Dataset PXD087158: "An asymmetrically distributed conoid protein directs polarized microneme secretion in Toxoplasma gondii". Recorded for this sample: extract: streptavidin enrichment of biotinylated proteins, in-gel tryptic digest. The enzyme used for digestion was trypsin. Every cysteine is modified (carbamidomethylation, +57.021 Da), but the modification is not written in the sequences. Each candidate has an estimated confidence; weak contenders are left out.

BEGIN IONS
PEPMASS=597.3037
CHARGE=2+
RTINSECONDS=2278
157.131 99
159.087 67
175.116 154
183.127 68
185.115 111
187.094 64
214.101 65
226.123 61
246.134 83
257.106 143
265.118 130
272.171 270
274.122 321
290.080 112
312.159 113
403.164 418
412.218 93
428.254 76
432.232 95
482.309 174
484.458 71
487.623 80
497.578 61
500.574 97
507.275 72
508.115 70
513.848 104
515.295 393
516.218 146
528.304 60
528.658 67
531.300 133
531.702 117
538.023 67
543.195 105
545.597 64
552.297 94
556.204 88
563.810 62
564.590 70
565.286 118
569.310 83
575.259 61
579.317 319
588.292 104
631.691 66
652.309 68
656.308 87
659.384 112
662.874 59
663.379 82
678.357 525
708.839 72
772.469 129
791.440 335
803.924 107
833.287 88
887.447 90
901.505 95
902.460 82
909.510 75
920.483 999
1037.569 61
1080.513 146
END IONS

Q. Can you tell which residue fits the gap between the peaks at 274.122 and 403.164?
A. Measured gap 129.042 versus residue mass 129.043: a match to glutamate (E).

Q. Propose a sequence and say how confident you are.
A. LCELYSGVPR - firm

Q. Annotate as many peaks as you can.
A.
y2: 272.171
b2: 274.122
int CE: 290.080
b3: 403.164
y5: 515.295
precursor-18^2: 588.292
y6: 678.357
y7: 791.440
y8: 920.483
y9: 1080.513

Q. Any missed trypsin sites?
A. Zero.

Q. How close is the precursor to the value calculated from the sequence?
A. The m/z calculates to 597.3028, so the error is +1.5 ppm.

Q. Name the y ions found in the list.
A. y2, y5, y6, y7, y8 and y9.